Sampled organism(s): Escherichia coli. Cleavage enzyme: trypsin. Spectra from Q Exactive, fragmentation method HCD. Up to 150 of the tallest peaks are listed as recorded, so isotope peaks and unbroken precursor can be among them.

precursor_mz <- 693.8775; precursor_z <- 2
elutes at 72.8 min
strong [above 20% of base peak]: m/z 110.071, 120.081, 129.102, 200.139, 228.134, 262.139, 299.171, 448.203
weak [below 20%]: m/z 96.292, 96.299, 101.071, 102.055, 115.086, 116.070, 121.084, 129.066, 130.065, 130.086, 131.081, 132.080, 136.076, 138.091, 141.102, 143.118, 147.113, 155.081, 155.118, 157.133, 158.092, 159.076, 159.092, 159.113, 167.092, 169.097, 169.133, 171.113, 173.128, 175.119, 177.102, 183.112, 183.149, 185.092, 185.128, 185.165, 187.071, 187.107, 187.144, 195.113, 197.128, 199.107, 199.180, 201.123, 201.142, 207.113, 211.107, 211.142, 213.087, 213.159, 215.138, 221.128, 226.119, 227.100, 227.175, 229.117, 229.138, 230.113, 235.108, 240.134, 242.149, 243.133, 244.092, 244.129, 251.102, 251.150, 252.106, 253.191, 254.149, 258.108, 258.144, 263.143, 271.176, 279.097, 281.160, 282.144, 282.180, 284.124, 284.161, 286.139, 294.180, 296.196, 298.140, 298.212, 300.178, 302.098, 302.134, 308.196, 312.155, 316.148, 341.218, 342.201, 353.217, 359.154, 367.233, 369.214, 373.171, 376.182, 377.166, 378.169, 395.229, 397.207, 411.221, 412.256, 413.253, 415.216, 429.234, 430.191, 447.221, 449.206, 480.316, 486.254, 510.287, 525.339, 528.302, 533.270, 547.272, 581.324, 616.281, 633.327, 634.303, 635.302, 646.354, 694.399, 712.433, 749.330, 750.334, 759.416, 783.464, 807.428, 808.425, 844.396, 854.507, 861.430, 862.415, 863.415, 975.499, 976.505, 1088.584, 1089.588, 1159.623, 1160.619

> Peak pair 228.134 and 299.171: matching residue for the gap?
The residue matching the gap of 71.037 is alanine (A), residue mass 71.037.

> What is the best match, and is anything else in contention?
NLALLLDSVAN(deam)DK
How sure: very strong

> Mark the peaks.
228.134 b(2), 200.139 a(2), 299.171 b(3), 262.139 y(2), 129.102 y(1)-H2O, 448.203 y(4), 377.166 y(3), 147.113 y(1), 211.107 b(2)-NH3, 240.134 SVA-H2O internal, 862.415 y(8), 634.303 y(6), 975.499 y(9), 185.128 LA internal, 749.330 y(7), 298.212 LAL internal, 282.144 b(3)-NH3, 412.256 b(4), 199.180 LL-CO internal, 157.133 LA-CO internal, 342.201 LLD internal, 1159.623 y(11), 130.086 y(1)-NH3, 227.175 LL internal, 1088.584 y(10), 143.118 VA-CO internal, 284.124 DSV-H2O internal, 201.142 a(2) M+1, 281.160 b(3)-H2O, 976.505 y(9) M+1, 229.117 LD internal, 298.140 LDS-H2O internal, 229.138 b(2) M+1, 201.123 LD-CO internal, 863.415 y(8) M+1, 373.171 DSVA internal, 271.176 a(3), 302.098 AN(deam)D internal, 547.272 y(5), 1160.619 y(11) M+1, 316.148 LDS internal, 750.334 y(7) M+1, 449.206 y(4) M+1, 187.107 SV internal, 395.229 b(4)-NH3, 1089.588 y(10) M+1, 169.097 SV-H2O internal, 302.134 DSV internal, 359.154 y(3)-H2O, 244.129 y(2)-H2O, 429.234 LLDS internal, 171.113 VA internal, 159.076 AN(deam)-CO internal, 525.339 b(5), 415.216 LDSV internal, 430.191 y(4)-H2O, 159.113 SV-CO internal, 263.143 y(2) M+1, 378.169 y(3) M+1, 635.302 y(6) M+1, 286.139 VAN(deam) internal, 187.071 AN(deam) internal, 258.144 SVA internal, 844.396 y(8)-H2O

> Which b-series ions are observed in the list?
b2, b3, b4 and b5.